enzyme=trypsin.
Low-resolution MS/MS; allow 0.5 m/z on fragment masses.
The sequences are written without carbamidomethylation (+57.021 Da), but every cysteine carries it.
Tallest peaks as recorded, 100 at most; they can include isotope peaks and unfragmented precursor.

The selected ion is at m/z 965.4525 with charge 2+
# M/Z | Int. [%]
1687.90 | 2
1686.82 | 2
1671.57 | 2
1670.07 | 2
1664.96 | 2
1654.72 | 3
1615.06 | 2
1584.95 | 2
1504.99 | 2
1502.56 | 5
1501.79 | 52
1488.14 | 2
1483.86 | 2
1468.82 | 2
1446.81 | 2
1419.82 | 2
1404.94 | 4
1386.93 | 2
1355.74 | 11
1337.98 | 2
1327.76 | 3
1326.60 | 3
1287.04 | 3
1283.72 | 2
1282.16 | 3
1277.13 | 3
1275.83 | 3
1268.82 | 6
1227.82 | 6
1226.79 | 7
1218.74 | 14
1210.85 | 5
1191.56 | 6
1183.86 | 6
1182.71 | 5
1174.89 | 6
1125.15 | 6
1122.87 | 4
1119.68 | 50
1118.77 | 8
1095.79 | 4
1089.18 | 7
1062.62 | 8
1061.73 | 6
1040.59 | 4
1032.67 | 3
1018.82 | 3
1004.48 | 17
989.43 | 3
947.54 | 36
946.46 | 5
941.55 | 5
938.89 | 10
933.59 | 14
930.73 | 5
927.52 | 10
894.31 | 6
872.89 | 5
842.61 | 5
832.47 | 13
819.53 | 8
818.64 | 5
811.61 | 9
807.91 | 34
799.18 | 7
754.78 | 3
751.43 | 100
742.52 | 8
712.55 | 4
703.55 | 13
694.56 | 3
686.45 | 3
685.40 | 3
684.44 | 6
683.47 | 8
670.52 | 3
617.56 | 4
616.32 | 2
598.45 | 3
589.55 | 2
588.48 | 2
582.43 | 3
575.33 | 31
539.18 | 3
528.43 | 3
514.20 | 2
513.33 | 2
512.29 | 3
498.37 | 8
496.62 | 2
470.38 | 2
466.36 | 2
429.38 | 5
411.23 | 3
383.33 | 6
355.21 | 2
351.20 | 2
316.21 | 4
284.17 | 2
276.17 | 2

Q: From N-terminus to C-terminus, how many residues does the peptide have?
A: 16 amino acid residues.

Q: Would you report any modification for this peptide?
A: No reportable modification.

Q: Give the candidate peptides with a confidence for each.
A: EWLPWVDATEQPSDTR
Conf.: almost certain, 99%

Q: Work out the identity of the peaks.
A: 575.33 [y5], 703.55 [y6 +Q], 832.47 [y7 +E], 933.59 [y8 +T], 1004.48 [y9 +A], 1119.68 [y10 +D], 1218.74 [y11 +V], 1404.94 [y12 +W], 1501.79 [y13 +P], 751.43 [y13^2], 807.91 [y14^2 +L], 316.21 [b2 +EW], 429.38 [b3 +L], 712.55 [b5 +PW], 811.61 [b6 +V], 1355.74 [b11], 1654.72 [b14 +PSD], 686.45 [y6-NH3], 742.52 [y13-H2O^2], 411.23 [b3-H2O], 694.56 [b5-H2O], 498.37 [a4], 1327.76 [a11]